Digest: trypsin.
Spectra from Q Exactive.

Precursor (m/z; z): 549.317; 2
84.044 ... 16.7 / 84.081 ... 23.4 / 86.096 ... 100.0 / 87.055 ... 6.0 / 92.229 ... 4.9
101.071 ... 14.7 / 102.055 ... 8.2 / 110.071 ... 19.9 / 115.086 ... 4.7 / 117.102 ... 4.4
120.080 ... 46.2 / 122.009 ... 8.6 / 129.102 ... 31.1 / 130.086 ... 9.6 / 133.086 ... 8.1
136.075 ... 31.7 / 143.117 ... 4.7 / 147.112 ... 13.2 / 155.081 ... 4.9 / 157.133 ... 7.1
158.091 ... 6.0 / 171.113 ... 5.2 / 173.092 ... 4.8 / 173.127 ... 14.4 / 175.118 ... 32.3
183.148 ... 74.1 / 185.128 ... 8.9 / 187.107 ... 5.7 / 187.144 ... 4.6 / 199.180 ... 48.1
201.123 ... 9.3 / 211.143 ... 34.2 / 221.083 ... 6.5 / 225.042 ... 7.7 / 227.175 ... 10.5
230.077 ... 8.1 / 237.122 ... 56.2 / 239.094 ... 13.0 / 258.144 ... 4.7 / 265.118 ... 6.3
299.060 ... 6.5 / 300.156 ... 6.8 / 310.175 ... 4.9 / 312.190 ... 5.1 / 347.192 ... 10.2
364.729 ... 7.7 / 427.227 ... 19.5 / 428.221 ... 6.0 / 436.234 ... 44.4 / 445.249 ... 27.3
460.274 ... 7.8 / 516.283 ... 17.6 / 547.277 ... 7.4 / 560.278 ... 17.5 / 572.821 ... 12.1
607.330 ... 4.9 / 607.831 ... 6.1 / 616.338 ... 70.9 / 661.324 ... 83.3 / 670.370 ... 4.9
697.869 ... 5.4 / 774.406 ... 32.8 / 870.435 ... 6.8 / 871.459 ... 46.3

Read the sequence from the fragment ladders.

Taking the precursor at m/z 549.317 with its charge of 2+, we get a neutral mass of 1096.619 Da.

Reading from the C-terminal end, the y series starts at water plus a proton (19.018):
y1 175.118: +156.100 = R
y(n) 445.249: +270.131 = a gap that may be N + R (this step gives no order)
y(n) 560.278: +115.029 = D
y(n) 661.324: +101.046 = T
y(n) 774.406: +113.082 = L/I
y(n) 871.459: +97.053 = P
MH+ - last y ion: 226.17 = maybe L/I + L/I

Together the steps give [226.17]PLTD[270.131]R, with each open stretch written as its mass. Read L as L or I.

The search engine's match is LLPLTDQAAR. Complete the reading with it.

226.17 Da is LL, whose residues add up to 226.168.
270.131 Da is QAA, whose residues add up to 270.133.
Peptide mass: 1096.624 Da (calculated).

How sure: 0.99
Fragment annotation: 84.04 (Q-NH3 immonium), 86.10 (L/I immonium), 101.07 (Q immonium), 158.09 (y1-NH3), 175.12 (y1), 199.18 (a2), 227.18 (b2), 312.19 (internal-PLT), 427.23 (y8-H2O++), 428.22 (y4-NH3), 436.23 (y8++), 445.25 (y4), 560.28 (y5), 661.32 (y6), 774.41 (y7), 871.46 (y8)